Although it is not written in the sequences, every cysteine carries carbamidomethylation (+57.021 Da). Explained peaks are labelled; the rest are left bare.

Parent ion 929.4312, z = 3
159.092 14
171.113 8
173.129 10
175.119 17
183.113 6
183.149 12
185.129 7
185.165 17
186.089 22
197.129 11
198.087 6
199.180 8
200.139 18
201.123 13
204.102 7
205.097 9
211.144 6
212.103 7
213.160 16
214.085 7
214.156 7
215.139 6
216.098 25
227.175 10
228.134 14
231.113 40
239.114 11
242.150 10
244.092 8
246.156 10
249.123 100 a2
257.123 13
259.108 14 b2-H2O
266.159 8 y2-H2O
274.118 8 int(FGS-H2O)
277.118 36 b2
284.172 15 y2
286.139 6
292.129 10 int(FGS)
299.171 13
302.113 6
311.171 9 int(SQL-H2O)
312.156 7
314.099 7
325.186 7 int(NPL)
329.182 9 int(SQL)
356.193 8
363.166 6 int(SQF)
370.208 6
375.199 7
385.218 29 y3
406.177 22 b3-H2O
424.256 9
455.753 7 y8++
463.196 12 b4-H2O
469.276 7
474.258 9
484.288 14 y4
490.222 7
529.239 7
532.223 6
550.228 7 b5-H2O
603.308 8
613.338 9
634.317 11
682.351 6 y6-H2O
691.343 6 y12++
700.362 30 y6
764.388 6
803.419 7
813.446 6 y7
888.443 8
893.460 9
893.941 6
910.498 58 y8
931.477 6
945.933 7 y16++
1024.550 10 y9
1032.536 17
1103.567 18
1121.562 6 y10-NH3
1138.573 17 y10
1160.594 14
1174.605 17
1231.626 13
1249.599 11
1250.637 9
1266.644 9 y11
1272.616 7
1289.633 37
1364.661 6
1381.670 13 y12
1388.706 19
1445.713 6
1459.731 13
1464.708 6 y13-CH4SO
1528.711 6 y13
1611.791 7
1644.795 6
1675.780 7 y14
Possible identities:
1. EFFGSSQLSQFM[+15.9949]DQNNPLSEVTHK - 99%
Modifications: oxidation on M12; Precursor mass error: +2.3 ppm; Matched intensity: 40%; Bonds covered: 14 of 23; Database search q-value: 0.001; Order taken from the database: E1-F2, F3-L8, S9-Q10, S19-E20, H23-K24

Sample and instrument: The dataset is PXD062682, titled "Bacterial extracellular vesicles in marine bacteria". Survey of bacterial extracellular vesicles (BEVs) in surface waters along a South Pacific Ocean transect, comparing BEV protein cargo with the cellular metaproteome across oceanic provinces (upwelling, transition, gyre, western region). The sample: organism: marine metagenome; setting: surface seawater, about 6 m depth, South Pacific Ocean. The sample was digested using trypsin. MS/MS on Q Exactive HF, fragmentation by HCD.